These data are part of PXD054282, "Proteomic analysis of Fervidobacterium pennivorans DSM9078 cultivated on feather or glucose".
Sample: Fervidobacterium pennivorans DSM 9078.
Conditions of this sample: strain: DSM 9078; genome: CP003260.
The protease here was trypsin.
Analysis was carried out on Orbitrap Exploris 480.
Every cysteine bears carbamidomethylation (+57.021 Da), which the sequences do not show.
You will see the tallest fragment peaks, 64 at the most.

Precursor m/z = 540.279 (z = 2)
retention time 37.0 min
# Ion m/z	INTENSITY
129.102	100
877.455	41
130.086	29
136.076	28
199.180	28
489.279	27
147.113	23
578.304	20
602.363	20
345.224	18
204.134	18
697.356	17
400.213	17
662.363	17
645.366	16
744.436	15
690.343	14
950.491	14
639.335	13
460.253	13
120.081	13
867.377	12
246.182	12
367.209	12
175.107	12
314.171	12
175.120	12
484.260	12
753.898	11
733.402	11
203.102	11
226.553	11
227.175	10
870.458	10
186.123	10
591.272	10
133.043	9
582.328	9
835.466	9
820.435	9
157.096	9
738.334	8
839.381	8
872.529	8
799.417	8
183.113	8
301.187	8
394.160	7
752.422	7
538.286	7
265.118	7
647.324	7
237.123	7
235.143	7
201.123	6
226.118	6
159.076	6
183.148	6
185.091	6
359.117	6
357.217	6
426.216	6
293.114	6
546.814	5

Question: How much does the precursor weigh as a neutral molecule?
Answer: Take the m/z, subtract 1.00728, multiply what remains by 2, and you get 1078.543 Da.

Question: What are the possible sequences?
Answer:
1. TTGSMIGGSLR | very strong

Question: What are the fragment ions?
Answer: 175.120 is y1 | 489.279 is y5 | 602.363 is y6 | 733.402 is y7 | 367.209 is y7 2+ | 820.435 is y8 | 877.455 is y9 | 203.102 is b2 | 185.091 is b2-H2O | 175.107 is a2
Apparently also in the isolation window: ILDDAGYKVGKDGIR [z=3] - 227.175 is b2 | 345.224 is y3 | 460.253 is y4 | 645.366 is y6 | 744.436 is y7 | 872.529 is y8